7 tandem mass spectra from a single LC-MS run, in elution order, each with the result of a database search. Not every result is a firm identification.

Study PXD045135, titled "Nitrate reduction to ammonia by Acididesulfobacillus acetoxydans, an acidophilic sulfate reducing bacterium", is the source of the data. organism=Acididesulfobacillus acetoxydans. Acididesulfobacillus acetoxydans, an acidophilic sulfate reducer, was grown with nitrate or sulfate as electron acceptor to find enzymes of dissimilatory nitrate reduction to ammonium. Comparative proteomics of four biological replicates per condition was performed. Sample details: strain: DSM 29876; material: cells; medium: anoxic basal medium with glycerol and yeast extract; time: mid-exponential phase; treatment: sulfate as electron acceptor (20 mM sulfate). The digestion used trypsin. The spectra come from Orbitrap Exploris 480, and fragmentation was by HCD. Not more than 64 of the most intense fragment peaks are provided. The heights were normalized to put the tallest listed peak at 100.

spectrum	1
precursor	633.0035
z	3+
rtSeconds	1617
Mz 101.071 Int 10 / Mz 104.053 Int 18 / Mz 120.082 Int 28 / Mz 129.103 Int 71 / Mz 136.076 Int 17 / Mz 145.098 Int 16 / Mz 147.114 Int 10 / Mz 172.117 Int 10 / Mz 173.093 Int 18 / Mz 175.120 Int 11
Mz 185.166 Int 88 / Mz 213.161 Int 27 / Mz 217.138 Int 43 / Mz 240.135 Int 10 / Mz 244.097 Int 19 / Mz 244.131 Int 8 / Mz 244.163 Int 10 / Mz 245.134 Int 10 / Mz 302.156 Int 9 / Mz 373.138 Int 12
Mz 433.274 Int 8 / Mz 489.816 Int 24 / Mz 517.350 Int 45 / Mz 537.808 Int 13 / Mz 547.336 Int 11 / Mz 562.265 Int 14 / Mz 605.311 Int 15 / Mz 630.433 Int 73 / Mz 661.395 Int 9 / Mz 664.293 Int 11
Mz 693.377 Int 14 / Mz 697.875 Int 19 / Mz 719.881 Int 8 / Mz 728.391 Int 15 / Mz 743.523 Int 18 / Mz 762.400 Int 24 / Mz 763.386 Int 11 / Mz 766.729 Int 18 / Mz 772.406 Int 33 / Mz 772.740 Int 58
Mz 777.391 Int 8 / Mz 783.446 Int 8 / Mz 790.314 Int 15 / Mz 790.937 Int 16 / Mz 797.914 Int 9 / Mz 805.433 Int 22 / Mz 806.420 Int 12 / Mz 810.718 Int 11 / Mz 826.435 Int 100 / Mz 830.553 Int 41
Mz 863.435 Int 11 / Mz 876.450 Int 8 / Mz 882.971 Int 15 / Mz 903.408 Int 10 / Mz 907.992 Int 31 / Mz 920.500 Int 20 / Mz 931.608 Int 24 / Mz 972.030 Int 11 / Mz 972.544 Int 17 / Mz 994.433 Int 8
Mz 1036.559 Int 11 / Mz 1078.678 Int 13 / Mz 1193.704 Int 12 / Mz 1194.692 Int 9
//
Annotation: 175.12 -> y1+, 433.27 -> y7++, 489.82 -> y8++, 547.34 -> y9++, 697.88 -> y12++, 762.40 -> y13++, 797.91 -> y14++, 826.44 -> y15++, 882.97 -> y16++, 245.13 -> b2+, 302.16 -> b3+, 217.14 -> a2+, 101.07 -> imm Q, 104.05 -> imm M
Best match: MLGAEEGDDLPPVLRQR picked at isotope +1
Posterior probability: 90%
Theoretical neutral mass: 1894.9571 Da
Explained intensity: 23%
Cleavages seen: 9 of 16
From protein: 2Fe-2S ferredoxin-type iron-sulfur binding domain protein (DEACI_0771, A0A8S0XXD4)
Observed mass: 1895.989 Da (M+1 peak)
Order not fixed by the main ion series: E6-D8, P11-Q16

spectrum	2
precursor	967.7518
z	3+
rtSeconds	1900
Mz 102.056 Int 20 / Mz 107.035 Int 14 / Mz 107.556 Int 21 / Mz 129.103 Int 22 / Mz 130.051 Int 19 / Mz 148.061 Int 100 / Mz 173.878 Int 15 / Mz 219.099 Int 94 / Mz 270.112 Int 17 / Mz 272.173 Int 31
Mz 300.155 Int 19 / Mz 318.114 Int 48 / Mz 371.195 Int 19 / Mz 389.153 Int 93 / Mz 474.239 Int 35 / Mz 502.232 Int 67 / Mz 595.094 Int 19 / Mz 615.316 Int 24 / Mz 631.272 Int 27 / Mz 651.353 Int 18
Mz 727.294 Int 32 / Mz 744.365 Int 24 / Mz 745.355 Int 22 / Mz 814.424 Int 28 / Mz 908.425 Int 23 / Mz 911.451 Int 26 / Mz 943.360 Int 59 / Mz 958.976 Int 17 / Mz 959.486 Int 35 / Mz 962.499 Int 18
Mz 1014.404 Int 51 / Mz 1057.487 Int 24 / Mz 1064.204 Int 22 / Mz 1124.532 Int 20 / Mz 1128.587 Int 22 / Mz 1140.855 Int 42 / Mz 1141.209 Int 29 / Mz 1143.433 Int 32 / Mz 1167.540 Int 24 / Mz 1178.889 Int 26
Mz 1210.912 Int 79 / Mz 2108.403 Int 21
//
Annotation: 148.06 -> y1+, 219.10 -> y2+, 727.29 -> y7+, 943.36 -> y9+, 1014.40 -> y10+, 1143.43 -> y11+, 318.11 -> b3+, 389.15 -> b4+, 502.23 -> b5+, 615.32 -> b6+, 744.37 -> b7+, 1057.49 -> b10+, 130.05 -> y1-H2O+, 474.24 -> a5+, 300.16 -> internal DAI, 371.20 -> internal ADAI, 102.06 -> imm E
Best match: MADAILEGQQGSLDEAEEASENTEAAAE plus a sodium ion in place of a proton (+21.982 Da), site not determined
Posterior probability: 40%
Observed mass: 2900.234 Da

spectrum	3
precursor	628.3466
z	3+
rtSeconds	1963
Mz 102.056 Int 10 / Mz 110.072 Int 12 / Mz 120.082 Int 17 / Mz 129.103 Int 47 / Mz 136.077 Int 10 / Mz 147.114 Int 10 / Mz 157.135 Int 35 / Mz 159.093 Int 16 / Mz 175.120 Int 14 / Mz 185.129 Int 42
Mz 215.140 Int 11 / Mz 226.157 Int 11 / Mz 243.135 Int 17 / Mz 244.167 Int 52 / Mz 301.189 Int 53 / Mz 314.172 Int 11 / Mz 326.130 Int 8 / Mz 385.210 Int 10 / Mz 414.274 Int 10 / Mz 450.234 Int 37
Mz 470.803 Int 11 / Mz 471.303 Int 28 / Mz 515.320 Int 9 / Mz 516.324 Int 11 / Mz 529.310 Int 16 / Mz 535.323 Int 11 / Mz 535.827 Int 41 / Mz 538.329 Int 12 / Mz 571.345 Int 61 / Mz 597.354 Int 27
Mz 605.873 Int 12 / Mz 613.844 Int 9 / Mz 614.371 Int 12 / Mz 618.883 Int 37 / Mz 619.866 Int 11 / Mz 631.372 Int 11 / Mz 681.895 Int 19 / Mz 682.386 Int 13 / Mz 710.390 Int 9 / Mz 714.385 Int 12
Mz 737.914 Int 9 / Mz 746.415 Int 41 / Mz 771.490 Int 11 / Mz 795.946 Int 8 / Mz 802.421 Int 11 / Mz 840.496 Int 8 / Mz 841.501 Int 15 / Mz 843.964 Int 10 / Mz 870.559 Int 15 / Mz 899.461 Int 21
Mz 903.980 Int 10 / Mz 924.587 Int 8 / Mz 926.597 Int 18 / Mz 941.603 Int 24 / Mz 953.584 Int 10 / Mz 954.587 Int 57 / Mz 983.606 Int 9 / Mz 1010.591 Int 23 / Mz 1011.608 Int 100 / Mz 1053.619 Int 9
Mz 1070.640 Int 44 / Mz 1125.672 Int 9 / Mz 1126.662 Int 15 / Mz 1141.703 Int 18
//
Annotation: 175.12 -> y1+
Best match: ATNVVRILAADGNISPDR picked at isotope +1
Posterior probability: 25%
Alternative assignments: ATN(+0.98)VVRILAADGNISPDR (5%)
The 1 Da shift has two readings: isotope or deamidation.
Observed mass: 1882.018 Da (M+1 peak)

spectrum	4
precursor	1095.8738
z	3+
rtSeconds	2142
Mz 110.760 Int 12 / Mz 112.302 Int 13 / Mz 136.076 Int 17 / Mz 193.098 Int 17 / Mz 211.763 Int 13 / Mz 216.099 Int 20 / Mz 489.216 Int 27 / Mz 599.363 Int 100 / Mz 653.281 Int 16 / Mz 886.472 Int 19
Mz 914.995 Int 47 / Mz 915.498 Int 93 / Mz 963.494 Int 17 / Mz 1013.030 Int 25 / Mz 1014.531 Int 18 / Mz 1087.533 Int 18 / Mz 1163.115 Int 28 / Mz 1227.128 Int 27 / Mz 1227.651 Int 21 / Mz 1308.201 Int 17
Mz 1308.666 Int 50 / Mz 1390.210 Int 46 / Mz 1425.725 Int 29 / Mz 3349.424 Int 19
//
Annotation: 599.36 -> y5+, 886.47 -> y8+, 1014.53 -> y9+, 963.49 -> y17++, 1013.03 -> y18++, 1163.12 -> y21++, 1227.13 -> y22++, 1308.67 -> y23++, 1390.21 -> y24++, 1425.73 -> y25++, 489.22 -> b5-H2O+, 193.10 -> a2+, 216.10 -> internal NT, 136.08 -> imm Y
Best match: GYNTAYYQNSVVNN(+0.98)EIQQAIQTADPAQRK
Posterior probability: 30%
Alternative assignments: GYNTAYYQNSVVN(+0.98)NEIQQAIQTADPAQRK (25%); GYNTAYYQNSVVNNEIQQ(+0.98)AIQTADPAQRK (15%); GYNTAYYQNSVVNNEIQ(+0.98)QAIQTADPAQRK (15%)
Too few site-determining ions to place the modification firmly.
From protein: Glutathione-binding protein GsiB (DEACI_1382, A0A8S0WN53)
Observed mass: 3284.600 Da

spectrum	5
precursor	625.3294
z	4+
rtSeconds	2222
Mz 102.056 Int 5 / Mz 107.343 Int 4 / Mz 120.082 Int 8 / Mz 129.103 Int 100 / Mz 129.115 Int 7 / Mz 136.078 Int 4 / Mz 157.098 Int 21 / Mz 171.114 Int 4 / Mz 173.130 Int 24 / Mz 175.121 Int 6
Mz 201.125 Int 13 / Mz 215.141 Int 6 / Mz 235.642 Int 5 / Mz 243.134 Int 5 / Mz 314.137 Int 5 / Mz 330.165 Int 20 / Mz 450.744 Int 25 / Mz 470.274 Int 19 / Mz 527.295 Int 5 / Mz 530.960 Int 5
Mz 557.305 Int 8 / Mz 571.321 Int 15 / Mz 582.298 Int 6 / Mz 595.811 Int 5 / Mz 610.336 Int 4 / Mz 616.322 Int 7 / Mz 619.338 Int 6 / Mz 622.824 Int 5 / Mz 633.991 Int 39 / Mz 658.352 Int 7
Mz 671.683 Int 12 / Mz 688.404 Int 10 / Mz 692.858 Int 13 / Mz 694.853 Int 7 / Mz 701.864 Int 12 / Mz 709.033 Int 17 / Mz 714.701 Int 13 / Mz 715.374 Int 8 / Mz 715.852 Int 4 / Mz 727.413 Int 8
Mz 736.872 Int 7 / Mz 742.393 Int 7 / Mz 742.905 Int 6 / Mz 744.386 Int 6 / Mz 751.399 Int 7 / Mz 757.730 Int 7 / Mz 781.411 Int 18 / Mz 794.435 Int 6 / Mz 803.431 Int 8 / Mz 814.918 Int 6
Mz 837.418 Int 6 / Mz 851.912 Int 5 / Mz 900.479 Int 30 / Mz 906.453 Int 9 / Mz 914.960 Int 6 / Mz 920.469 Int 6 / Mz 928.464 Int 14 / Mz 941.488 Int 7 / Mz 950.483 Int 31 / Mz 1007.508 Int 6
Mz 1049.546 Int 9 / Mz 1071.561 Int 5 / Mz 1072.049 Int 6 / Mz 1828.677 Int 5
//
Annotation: 175.12 -> y1+, 470.27 -> y4+, 235.64 -> y4++, 571.32 -> y5+, 727.41 -> y7+, 694.85 -> y14++, 744.39 -> y15++, 950.48 -> y19++, 1071.56 -> y21++, 157.10 -> b2+, 941.49 -> y19-H2O++, 129.10 -> a2+, 314.14 -> internal PTD, 330.17 -> internal SLE, 102.06 -> imm E, 129.12 -> imm R
Best match: GVSLELPTDVVVAPGLGEGVTPTPR with a calcium ion in place of two protons (+37.947 Da); the site is not settled
Posterior probability: 40%
Observed mass: 2497.288 Da

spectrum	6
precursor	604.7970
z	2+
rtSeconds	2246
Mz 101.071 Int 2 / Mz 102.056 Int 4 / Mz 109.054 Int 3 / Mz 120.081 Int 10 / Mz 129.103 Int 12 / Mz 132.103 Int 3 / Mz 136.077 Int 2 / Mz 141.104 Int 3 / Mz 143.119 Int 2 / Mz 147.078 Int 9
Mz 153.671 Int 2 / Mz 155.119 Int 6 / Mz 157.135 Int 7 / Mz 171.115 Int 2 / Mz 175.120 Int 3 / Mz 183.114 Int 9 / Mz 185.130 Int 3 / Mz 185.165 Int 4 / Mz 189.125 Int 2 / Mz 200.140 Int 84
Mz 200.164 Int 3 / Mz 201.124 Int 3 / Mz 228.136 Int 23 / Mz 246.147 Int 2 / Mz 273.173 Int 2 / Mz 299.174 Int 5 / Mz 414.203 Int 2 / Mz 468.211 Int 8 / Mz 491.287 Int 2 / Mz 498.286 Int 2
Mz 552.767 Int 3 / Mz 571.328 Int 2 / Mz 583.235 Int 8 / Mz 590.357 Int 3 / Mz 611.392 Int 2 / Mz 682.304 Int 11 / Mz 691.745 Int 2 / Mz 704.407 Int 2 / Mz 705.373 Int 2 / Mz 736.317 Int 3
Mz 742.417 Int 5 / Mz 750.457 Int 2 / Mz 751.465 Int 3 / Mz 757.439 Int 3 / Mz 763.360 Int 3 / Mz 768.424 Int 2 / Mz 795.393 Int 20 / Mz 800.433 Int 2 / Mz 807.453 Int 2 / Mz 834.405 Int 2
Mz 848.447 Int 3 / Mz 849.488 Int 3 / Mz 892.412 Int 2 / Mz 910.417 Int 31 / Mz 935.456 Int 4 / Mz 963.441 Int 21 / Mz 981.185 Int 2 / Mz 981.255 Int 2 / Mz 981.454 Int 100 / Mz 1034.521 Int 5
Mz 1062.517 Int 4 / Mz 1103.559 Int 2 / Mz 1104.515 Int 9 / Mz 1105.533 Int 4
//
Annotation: 147.08 -> y2+, 246.15 -> y3+, 583.24 -> y6+, 682.30 -> y7+, 795.39 -> y8+, 910.42 -> y9+, 981.45 -> y10+, 228.14 -> b2+, 299.17 -> b3+, 414.20 -> b4+, 763.36 -> b7+, 834.41 -> b8+, 963.44 -> b9+, 1062.52 -> b10+, 892.41 -> y9-H2O+, 200.14 -> a2+, 935.46 -> a9+, 1034.52 -> a10+, 157.14 -> internal IA-CO, 185.13 -> internal IA, 102.06 -> imm E
Best match: NIADLVDAEVGA with a sodium ion in place of a proton (+21.982 Da) (unlocalised)
Posterior probability: 90%
From protein: CO dehydrogenase/acetyl-CoA synthase delta subunit (DEACI_1301, A0A8S0Y3A1)
Observed mass: 1207.579 Da

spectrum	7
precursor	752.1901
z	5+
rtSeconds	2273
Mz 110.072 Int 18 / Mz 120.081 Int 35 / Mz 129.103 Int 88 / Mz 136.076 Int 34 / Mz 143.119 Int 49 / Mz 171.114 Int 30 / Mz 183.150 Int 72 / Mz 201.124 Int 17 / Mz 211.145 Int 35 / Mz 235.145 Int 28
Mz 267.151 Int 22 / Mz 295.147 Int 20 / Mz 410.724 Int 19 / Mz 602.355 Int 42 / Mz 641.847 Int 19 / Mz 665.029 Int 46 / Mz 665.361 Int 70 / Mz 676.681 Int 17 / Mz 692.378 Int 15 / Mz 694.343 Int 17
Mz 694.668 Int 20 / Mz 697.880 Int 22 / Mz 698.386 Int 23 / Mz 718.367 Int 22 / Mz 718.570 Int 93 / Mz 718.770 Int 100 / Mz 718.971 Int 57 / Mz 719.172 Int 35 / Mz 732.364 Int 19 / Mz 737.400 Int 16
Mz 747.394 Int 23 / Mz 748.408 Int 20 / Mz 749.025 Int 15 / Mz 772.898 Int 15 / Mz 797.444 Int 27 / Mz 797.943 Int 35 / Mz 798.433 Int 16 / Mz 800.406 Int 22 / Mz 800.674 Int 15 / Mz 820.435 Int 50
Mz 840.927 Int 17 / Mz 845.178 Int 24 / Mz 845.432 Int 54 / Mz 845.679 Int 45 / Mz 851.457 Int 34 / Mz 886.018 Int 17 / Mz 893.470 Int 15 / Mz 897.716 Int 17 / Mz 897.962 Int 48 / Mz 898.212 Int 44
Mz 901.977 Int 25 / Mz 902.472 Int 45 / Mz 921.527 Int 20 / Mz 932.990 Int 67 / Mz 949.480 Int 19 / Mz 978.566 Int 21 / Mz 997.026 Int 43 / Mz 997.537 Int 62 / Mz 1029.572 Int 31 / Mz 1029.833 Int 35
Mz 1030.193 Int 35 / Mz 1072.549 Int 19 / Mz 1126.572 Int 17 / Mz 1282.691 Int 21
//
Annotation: 1072.55 -> y9+, 800.41 -> y22+++, 295.15 -> y2-NH3+, 798.43 -> y6-NH3+, 1126.57 -> y10-NH3+, 110.07 -> imm H, 120.08 -> imm F, 136.08 -> imm Y
Best match: FYLTTPIFYPNSNPHIGTAYTTIAADALARYHR picked at isotope +1
Posterior probability: 45%
Alternative assignments: PSRPGMEGHTGRPGTGRPTRPSSAAGTATTAEQPVKR (15%)
Different peptides fit this precursor.
Observed mass: 3755.914 Da (M+1 peak)